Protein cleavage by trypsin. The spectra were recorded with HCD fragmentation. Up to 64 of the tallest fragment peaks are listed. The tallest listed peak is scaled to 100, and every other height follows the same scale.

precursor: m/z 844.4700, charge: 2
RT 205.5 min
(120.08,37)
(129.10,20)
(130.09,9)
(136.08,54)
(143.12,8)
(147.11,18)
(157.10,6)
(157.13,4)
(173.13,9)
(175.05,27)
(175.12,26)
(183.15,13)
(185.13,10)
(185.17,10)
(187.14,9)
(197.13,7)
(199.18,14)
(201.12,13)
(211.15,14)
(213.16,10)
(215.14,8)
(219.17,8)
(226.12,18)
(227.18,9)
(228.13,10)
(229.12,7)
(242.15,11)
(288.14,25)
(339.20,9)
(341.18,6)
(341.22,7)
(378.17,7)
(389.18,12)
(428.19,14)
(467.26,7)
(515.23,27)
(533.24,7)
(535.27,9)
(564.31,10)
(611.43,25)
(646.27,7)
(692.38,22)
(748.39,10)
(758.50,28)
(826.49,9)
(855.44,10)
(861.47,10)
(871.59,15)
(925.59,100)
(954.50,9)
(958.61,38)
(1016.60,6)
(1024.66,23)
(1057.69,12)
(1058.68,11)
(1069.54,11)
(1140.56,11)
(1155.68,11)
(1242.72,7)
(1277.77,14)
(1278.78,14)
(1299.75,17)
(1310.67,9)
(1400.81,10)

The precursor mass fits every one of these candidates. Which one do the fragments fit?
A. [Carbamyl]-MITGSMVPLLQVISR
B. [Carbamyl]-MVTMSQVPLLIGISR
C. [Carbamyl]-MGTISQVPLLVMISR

A
Count the b and y ions that match: 11 for A, 2 for B and 5 for C.

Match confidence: 90%
Ion assignments:
175.05,b1
175.12,y1
288.14,b2
341.22,LQV internal
389.18,b3
515.23,b5-H2O
533.24,b5
646.27,b6-H2O
925.59,y8
1024.66,y9
1155.68,y10
1242.72,y11
1299.75,y12
1400.81,y13